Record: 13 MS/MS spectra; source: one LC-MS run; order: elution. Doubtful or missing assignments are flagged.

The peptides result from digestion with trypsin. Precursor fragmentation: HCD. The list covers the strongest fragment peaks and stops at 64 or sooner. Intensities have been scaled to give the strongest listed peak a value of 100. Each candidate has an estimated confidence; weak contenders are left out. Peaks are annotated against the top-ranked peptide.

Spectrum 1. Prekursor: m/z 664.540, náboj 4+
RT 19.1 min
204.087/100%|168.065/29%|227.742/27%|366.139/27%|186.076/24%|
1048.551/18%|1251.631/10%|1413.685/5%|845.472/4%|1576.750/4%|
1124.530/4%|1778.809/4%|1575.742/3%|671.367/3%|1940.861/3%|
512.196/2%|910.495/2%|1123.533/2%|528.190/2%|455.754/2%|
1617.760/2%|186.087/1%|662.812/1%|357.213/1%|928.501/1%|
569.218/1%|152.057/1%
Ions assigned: no assignments
Leading candidate: no peptide assigned
Measured neutral mass: 2654.131 Da

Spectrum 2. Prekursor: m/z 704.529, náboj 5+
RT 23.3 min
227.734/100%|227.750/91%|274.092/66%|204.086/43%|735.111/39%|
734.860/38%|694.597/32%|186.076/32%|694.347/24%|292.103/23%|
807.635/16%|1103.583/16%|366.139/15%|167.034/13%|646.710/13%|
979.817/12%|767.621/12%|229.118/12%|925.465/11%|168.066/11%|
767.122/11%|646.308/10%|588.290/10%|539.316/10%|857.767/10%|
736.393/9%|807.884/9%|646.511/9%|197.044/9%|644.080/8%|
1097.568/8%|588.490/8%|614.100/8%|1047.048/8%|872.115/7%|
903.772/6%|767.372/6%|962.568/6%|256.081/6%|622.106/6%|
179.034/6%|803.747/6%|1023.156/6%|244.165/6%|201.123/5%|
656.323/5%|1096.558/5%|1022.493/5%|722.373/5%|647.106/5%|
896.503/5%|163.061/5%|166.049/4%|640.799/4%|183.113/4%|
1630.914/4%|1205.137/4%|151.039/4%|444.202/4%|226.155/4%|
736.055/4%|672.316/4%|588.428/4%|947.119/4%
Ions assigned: no assignments
Leading candidate: none found
Measured neutral mass: 3517.609 Da

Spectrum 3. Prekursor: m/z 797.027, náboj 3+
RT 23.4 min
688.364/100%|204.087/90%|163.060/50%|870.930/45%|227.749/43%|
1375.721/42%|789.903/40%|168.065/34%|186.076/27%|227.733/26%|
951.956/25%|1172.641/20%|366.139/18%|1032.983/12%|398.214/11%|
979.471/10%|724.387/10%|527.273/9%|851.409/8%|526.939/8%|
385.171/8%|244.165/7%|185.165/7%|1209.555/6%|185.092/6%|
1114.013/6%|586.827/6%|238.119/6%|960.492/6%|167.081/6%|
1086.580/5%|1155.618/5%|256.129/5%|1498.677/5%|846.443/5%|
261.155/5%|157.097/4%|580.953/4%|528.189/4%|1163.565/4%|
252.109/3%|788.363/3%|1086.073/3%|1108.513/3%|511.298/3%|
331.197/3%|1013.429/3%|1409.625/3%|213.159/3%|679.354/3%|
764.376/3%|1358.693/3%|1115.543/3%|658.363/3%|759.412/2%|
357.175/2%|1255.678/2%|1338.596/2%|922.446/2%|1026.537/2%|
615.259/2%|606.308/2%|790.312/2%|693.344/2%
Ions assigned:
  261.155 y2 +NK
  398.214 y3 +H
  511.298 y4 +L
  658.363 y5 +F
  759.412 y6 +T
  846.443 y7 +S
  960.492 y8 +N
  213.159 b2 +LV
  1026.537 b9
  185.165 a2
  168.065 HexNAc-2H2O
  186.076 HexNAc-H2O
  204.087 HexNAc
  366.139 HexHexNAc
  526.939 Y2+++
  528.189 Hex2HexNAc
  580.953 Y3+++
  586.827 Y0++
  688.364 Y1++
  789.903 Y2++
  870.930 Y3++
  951.956 Y4++
  1032.983 Y5++
  1172.641 Y0
  1375.721 Y1
  252.109 int(HN)
  527.273 Y2+++ 13C
Leading candidate: LVN[Glycan:HexNAc2Hex5]STFLHNK
Certainty: 0.90
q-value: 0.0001
Measured neutral mass: 2388.059 Da

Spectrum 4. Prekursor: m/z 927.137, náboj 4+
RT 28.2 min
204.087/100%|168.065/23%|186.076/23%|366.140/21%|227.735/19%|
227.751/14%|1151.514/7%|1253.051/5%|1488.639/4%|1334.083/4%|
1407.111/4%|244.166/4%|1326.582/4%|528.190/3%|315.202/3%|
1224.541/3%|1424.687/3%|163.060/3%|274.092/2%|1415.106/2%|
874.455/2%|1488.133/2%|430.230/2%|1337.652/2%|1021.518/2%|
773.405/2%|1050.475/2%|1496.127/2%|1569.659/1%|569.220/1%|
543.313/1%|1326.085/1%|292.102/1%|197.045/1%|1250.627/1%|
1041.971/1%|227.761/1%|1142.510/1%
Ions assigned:
  244.166 y2 +PK
  315.202 y3 +A
  430.230 y4 +D
  543.313 y5 +I
  773.405 y7 +TE
  874.455 y8 +T
  1021.518 y9 +F
  1250.627 y11 +TQ
  1337.652 y12 +S
  1424.687 y13 +S
  168.065 HexNAc-2H2O
  186.076 HexNAc-H2O
  204.087 HexNAc
  366.140 HexHexNAc
  528.190 Hex2HexNAc
  1151.514 Y1++
  1224.541 Y1+Fuc++
  1253.051 Y2++
  1326.085 Y2+Fuc++
  1334.083 Y3++
  1415.106 Y4++
  1496.127 Y5++
  1326.582 Y2+Fuc++ 13C
Leading candidate: GTNESDASSTQFTTEIDAPK, glycosylated (about 1607 Da of glycan, composition uncertain)
Certainty: 0.90
Measured neutral mass: 3704.519 Da

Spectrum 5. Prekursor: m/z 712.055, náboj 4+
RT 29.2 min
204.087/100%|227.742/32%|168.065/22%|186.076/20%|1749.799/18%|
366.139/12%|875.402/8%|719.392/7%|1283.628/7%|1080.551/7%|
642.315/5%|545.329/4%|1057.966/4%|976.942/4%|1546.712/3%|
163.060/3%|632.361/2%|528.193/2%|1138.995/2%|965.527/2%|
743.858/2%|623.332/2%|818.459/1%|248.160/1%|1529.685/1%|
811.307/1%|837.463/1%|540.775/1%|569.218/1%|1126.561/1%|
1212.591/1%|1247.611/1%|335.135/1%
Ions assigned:
  248.160 y2 +TK
  545.329 y5 +PSI
  632.361 y6 +S
  719.392 y7 +S
  818.459 y8 +V
  965.527 y9 +F
  1212.591 y11 +SC[Carbamidomethyl]
  335.135 b3 +GNY
  811.307 b7-NH3
  168.065 HexNAc-2H2O
  186.076 HexNAc-H2O
  204.087 HexNAc
  366.139 HexHexNAc
  528.193 Hex2HexNAc
  875.402 Y1++
  976.942 Y2++
  1057.966 Y3++
  1138.995 Y4++
  1546.712 Y0
  1749.799 Y1
Leading candidate: GN[Glycan:HexNAc4Hex3]YSC[Carbamidomethyl]FVSSPSITK
Certainty: 0.90
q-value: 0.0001
Measured neutral mass: 2844.191 Da

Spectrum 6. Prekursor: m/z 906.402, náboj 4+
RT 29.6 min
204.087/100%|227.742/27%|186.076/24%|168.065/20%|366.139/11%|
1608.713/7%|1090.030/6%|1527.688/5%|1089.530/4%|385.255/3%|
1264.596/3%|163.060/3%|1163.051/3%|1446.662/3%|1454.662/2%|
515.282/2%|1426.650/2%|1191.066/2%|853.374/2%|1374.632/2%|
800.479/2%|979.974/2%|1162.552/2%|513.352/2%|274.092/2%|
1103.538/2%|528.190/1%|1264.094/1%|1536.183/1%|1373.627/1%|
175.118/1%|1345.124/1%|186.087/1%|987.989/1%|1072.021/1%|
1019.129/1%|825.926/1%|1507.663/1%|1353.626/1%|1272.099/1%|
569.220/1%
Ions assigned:
  175.118 y1 +R
  385.255 y3 +PL
  513.352 y4 +K
  800.479 y6 +TW
  168.065 HexNAc-2H2O
  186.076 HexNAc-H2O
  204.087 HexNAc
  366.139 HexHexNAc
  528.190 Hex2HexNAc
  987.989 Y0++
  1089.530 Y1++
  1162.552 Y1+Fuc++
  1191.066 Y2++
  1264.094 Y2+Fuc++
  1272.099 Y3++
  1090.030 Y1++ 13C
  1163.051 Y1+Fuc++ 13C
  1264.596 Y2+Fuc++ 13C
Leading candidate: GEGN[Glycan:HexNAc5Hex3Fuc1]ETNNM[Oxidation]VITWKPLR
Certainty: 0.90
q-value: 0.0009
Measured neutral mass: 3621.579 Da

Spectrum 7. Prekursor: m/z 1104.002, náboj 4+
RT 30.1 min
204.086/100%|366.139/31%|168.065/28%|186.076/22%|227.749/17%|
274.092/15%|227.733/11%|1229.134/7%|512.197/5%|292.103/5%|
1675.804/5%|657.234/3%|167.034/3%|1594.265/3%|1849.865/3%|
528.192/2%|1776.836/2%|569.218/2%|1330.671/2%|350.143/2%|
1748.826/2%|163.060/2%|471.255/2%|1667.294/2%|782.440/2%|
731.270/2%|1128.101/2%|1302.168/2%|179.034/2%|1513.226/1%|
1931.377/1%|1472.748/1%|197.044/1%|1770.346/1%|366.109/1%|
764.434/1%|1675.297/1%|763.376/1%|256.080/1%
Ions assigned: no assignments
Leading candidate: not identified
Measured neutral mass: 4411.979 Da

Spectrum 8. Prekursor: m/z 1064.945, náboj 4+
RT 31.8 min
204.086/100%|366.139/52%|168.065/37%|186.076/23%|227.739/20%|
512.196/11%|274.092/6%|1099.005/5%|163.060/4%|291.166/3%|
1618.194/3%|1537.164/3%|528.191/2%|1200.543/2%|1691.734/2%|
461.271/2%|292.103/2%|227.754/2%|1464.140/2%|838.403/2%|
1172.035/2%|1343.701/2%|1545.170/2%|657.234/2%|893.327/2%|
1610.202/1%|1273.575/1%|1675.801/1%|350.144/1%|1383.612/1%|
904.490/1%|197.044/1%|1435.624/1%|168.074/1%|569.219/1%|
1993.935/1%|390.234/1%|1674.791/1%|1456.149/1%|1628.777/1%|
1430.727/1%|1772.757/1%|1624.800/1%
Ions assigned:
  291.166 y3 +SGK
  390.234 y4 +V
  461.271 y5 +A
  904.490 y9
  1343.701 y13
  1430.727 y14 +S
  1674.791 y16-NH3
  168.065 HexNAc-2H2O
  186.076 HexNAc-H2O
  204.086 HexNAc
  274.092 NeuAc-H2O
  292.103 NeuAc
  366.139 HexHexNAc
  512.196 HexHexNAcFuc
  528.191 Hex2HexNAc
  657.234 HexHexNAcNeuAc
  1099.005 Y1++
  1172.035 Y1+Fuc++
  1200.543 Y2++
  1273.575 Y2+Fuc++
  1993.935 Y0
  1675.801 y16-NH3 13C
Leading candidate: TN[Glycan:HexNAc5Hex5Fuc1NeuAc1]STC[Carbamidomethyl]SPNLDAC[Carbamidomethyl]LVAVSGK
Certainty: 0.90
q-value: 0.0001
Measured neutral mass: 4255.751 Da

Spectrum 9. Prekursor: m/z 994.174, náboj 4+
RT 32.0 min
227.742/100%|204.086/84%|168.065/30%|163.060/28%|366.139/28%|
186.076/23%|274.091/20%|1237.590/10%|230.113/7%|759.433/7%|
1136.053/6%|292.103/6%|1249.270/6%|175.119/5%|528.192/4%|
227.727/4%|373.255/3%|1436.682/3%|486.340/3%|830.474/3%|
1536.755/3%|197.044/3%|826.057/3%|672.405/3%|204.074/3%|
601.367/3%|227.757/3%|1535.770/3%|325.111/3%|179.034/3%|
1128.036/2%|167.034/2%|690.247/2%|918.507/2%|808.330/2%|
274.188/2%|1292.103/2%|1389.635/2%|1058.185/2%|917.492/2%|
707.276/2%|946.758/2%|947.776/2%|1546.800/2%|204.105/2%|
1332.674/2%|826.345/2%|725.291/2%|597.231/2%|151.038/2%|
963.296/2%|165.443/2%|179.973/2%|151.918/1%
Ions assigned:
  175.119 y1 +R
  274.188 y2 +V
  373.255 y3 +V
  486.340 y4 +L
  601.367 y5 +D
  672.405 y6 +A
  759.433 y7 +S
  830.474 y8 +A
  917.492 y9 +S
  1332.674 y13
  1546.800 y15 +TI
  597.231 b5
  725.291 b6 +Q
  826.345 b7 +T
  707.276 b6-H2O
  808.330 b7-H2O
  168.065 HexNAc-2H2O
  186.076 HexNAc-H2O
  204.086 HexNAc
  366.139 HexHexNAc
  528.192 Hex2HexNAc
  1136.053 Y0++
  1237.590 Y1++
  230.113 int(QT)
Leading candidate: YTC[Carbamidomethyl]TAQTIVDNSSASADLVVR carrying about 1703 Da of N-glycan of unsettled composition
Certainty: 0.90
Measured neutral mass: 3972.667 Da

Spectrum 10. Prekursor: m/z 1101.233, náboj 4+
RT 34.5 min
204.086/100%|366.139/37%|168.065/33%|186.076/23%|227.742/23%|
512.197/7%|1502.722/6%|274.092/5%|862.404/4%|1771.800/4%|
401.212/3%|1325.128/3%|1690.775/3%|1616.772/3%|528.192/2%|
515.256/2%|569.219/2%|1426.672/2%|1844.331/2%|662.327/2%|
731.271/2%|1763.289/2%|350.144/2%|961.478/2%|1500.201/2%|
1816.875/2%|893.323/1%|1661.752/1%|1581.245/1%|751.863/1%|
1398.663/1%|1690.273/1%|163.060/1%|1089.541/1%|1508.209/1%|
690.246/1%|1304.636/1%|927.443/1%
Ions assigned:
  401.212 y3 +PER
  515.256 y4 +N
  662.327 y5 +F
  862.404 y7 +AE
  961.478 y8 +V
  1089.541 y9 +Q
  1304.636 y11 +SQ
  1502.722 y13 +PT
  751.863 y13++
  1616.772 y14 +N
  1816.875 y16 +SL
  927.443 b9-NH3
  168.065 HexNAc-2H2O
  186.076 HexNAc-H2O
  204.086 HexNAc
  366.139 HexHexNAc
  512.197 HexHexNAcFuc
  528.192 Hex2HexNAc
  1325.128 Y1++
  1426.672 Y2++
Leading candidate: SDVLNTSLNPTSQQVAEFNPER with an N-glycan of about 1956 Da, composition not settled
Certainty: 0.90
Measured neutral mass: 4400.903 Da

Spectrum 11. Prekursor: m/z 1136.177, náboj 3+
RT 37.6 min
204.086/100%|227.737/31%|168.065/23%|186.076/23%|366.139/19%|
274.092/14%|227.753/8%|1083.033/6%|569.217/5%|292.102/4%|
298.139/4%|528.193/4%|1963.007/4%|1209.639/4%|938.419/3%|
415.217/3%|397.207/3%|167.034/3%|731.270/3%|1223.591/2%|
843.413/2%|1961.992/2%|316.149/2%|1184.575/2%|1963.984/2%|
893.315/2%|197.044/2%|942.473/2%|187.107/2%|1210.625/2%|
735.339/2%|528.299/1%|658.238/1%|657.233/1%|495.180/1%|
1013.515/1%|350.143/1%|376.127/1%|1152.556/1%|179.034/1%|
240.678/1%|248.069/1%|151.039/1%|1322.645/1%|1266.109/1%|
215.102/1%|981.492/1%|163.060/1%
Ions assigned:
  735.339 y6
  215.102 b2 +DV
  316.149 b3 +T
  415.217 b4 +V
  528.299 b5 +I
  843.413 b8 +EGE
  942.473 b9 +V
  1013.515 b10 +A
  298.139 b3-H2O
  397.207 b4-H2O
  1209.639 b12-H2O
  187.107 a2
  168.065 HexNAc-2H2O
  186.076 HexNAc-H2O
  204.086 HexNAc
  366.139 HexHexNAc
  528.193 Hex2HexNAc
  981.492 Y0++
  1083.033 Y1++
  1184.575 Y2++
  1961.992 Y0
  248.069 int(SC[Carbamidomethyl])
  376.127 int(SC[Carbamidomethyl]Q)
  1963.007 Y0 13C
Leading candidate: DVTVIEGEVATISC[Carbamidomethyl]QVNK with an N-glycan of about 1445 Da, composition not settled
Certainty: 0.90
Measured neutral mass: 3405.509 Da

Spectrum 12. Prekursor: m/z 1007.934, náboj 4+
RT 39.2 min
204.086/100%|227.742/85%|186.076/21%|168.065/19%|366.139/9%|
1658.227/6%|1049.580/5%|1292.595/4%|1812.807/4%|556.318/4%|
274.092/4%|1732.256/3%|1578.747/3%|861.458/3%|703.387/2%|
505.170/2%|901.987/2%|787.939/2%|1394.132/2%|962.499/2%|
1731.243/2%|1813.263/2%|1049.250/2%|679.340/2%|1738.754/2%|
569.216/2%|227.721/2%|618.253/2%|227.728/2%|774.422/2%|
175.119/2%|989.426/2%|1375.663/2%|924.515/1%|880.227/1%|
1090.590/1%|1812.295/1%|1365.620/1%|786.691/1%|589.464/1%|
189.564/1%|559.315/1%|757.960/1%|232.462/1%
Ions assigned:
  175.119 y1 +R
  556.318 y5
  703.387 y6 +F
  774.422 y7 +A
  861.458 y8 +S
  962.499 y9 +T
  1375.663 y13
  505.170 b4
  618.253 b5 +I
  679.340 y13-H2O++
  168.065 HexNAc-2H2O
  186.076 HexNAc-H2O
  204.086 HexNAc
  366.139 HexHexNAc
  1292.595 Y1++
  1365.620 Y1+Fuc++
  1394.132 Y2++
Leading candidate: NNM[Oxidation]EITWTPMN[Glycan:HexNAc5Hex3Fuc1]ATSAFGPNLR
Certainty: 0.90
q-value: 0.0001
Measured neutral mass: 4027.707 Da

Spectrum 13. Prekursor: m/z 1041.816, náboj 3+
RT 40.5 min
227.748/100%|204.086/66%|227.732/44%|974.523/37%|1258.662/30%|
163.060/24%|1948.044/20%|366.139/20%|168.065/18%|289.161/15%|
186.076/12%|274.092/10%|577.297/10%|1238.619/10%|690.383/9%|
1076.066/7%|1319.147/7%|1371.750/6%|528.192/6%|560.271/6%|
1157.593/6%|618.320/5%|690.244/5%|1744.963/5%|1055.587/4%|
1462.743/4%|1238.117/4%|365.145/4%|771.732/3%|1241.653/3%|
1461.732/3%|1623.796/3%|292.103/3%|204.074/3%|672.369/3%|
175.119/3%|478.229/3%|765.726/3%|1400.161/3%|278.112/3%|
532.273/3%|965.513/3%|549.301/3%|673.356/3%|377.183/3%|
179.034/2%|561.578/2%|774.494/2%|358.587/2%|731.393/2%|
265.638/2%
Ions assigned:
  175.119 y1 +R
  289.161 y2 +N
  618.320 y5 +TLD
  1055.587 y9
  478.229 b4
  577.297 b5 +V
  690.383 b6 +I
  560.271 b5-NH3
  672.369 b6-H2O
  673.356 b6-NH3
  549.301 a5
  168.065 HexNAc-2H2O
  186.076 HexNAc-H2O
  204.086 HexNAc
  366.139 HexHexNAc
  528.192 Hex2HexNAc
  771.732 Y3+++
  974.523 Y1++
  1076.066 Y2++
  1238.117 Y4++
  1319.147 Y5++
  1744.963 Y0
  1948.044 Y1
  278.112 int(YN)
  365.145 int(SYN)
  377.183 int(YNV)
  1238.619 Y4++ 13C
Leading candidate: LSYNVIPLNLTLDNR with an N-glycan of about 1378 Da, composition not settled
Certainty: 0.90
Measured neutral mass: 3122.426 Da